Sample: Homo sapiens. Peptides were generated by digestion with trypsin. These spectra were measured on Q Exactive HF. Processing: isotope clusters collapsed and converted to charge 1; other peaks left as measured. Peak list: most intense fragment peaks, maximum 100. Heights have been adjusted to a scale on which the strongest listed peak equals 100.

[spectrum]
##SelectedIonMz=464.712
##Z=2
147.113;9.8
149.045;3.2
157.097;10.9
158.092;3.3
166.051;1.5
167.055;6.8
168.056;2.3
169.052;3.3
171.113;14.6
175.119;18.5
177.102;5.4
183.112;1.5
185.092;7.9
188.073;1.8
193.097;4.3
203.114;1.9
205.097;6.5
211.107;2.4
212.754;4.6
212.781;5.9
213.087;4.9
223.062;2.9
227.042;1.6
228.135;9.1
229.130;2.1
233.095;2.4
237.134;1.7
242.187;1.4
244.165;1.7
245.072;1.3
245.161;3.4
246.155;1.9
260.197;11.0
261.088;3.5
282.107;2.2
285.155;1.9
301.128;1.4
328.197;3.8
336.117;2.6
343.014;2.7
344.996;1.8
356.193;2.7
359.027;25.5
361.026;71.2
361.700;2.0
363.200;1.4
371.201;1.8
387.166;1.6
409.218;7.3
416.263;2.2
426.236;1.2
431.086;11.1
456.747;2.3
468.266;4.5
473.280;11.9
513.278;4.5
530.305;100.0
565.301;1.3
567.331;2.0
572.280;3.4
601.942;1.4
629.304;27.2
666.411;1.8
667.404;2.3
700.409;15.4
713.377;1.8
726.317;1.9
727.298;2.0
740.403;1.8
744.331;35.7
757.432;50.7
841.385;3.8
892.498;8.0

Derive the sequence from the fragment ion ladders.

Precursor m/z 464.712 at 2+ works out to 927.409 Da neutral mass.

Starting from water plus a proton (19.018), the y series reads from the C-terminus:
y1 175.119: +156.101 = R
y2 246.155: +71.036 = A
y3 409.218: +163.063 = Y
y4 572.280: +163.062 = Y
y5 629.304: +57.024 = G
y6 744.331: +115.027 = D
y7 841.385: +97.054 = P
Beyond the last y ion, up to the whole peptide (MH+): 87.03 = S

The spectrum matches SPDGYYAR, whose calculated mass is 927.409 Da.

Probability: 99%
Explained peaks:
a2	157.097
y1-NH3	158.092
y1	175.119
b2	185.092
y2-NH3	229.130
y2	246.155
b3-H2O	282.107
int(DGY)	336.117
y3	409.218
y4	572.280
y5	629.304
y6-H2O	726.317
y6-NH3	727.298
y6	744.331
y7	841.385